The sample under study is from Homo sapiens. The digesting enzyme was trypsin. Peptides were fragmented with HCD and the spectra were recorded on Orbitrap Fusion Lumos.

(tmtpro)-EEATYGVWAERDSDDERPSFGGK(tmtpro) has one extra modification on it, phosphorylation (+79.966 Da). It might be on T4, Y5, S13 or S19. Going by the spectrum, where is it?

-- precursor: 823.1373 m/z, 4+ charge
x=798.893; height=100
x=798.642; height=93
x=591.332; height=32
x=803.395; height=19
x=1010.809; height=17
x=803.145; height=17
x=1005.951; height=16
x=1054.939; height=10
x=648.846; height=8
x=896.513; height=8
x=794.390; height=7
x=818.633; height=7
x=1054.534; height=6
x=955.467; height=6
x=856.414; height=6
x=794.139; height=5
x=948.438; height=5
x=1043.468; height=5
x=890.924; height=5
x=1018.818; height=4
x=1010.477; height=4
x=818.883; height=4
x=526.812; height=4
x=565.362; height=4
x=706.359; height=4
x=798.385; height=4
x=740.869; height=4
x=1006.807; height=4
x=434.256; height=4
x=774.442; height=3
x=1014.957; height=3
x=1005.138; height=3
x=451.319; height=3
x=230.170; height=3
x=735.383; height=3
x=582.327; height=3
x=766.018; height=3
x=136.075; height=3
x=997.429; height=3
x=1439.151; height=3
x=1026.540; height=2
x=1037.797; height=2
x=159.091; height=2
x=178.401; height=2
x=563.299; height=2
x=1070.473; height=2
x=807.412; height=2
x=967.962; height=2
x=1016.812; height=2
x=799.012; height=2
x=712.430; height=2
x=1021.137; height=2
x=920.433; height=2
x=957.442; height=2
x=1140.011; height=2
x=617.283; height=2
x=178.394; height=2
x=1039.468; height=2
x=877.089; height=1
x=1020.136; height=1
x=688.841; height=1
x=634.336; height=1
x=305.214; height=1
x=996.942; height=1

The modification is located at S13, i.e. (tmtpro)-EEATYGVWAERDS(ph)DDERPSFGGK(tmtpro). y8^2 at 591.332, y9^2 at 648.846 and b15^2 at 1054.939 can be explained by S13 but not by S19. S13, not Y5, is consistent with b12^2 at 856.414, b6 at 955.467 and b7 at 1054.534. The signal assigned to b12^2 at 856.414, b6 at 955.467 and b7 at 1054.534 is compatible with S13 and not with T4.

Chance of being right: 0.99
Peak labels: Y immonium = 136.075; W immonium = 159.091; cleaved tag = 305.214; b1 = 434.256; y1 = 451.319; y7^2 = 526.812; b2 = 563.299; y3 = 565.362; y8-H2O^2 = 582.327; y8^2 = 591.332; y13^3 = 617.283; b3 = 634.336; y9^2 = 648.846; y10^2 = 706.359; y4 = 712.430; b4 = 735.383; y11-H3PO4^2 = 740.869; y12-H3PO4^2 = 798.385; parent-H3PO4^4 = 798.642; parent-H3PO4^4 M+1 = 798.893; parent-H2O^4 = 818.633; parent-NH3^4 = 818.883; b12^2 = 856.414; b13-H3PO4^2 = 890.924; y6 = 896.513; b14-H3PO4^2 = 948.438; b6 = 955.467; b14^2 = 997.429; b15-H3PO4^2 = 1005.951; a7 = 1026.540; b7 = 1054.534; b15^2 = 1054.939; b16-H3PO4^2 = 1070.473